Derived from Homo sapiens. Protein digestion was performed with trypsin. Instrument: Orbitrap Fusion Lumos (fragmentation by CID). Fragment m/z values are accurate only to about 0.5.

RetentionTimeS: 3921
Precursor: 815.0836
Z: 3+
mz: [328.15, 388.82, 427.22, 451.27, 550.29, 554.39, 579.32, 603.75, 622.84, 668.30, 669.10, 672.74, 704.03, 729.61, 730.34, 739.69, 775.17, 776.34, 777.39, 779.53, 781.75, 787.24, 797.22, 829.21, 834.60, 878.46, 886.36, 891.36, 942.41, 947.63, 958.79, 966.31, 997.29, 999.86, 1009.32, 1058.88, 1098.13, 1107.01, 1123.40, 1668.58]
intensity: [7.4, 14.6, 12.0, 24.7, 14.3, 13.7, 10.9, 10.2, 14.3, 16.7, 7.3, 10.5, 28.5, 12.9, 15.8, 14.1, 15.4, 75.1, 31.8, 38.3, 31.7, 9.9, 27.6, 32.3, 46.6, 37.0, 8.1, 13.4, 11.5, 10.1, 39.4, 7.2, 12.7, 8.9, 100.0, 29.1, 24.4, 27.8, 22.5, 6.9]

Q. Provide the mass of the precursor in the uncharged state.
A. 2442.229 Da, i.e. (m/z − 1.00728) × 3.

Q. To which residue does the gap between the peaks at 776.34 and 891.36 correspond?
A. Delta = 115.02; match: aspartate (D) (residue mass 115.03).

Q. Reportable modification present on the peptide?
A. Yes, it carries carbamidomethylation on C6 and a TMTpro tag on K19.

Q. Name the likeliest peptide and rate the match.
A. {"TPEVTC(cam)VVVDVSHEDPEVK(tmtpro)": 0.99}

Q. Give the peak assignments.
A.
1009.32: y15++
776.34: y4
834.60: b15++
958.79: y14++
779.53: y11++
878.46: y13++
829.21: y12++
777.39: y4 iso1
781.75: y18+++
1058.88: y16++
451.27: y1
1123.40: y17++
730.34: y10++
388.82: y4++
550.29: y2
622.84: y8++
891.36: y5
997.29: b18++
427.22: b4
579.32: y7++
672.74: y9++
947.63: b17++
787.24: b7
999.86: y15-H2O++
886.36: b8
328.15: b3

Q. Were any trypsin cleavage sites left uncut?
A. No missed sites.

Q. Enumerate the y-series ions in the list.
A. y1, y2, y4, y5, y7, y8, y9, y10, y11, y12, y13, y14, y15, y16, y17 and y18.

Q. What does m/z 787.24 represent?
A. The ion at m/z 787.24 is b7, corresponding to the first 7 residues (TPEVTCV), charge 1+.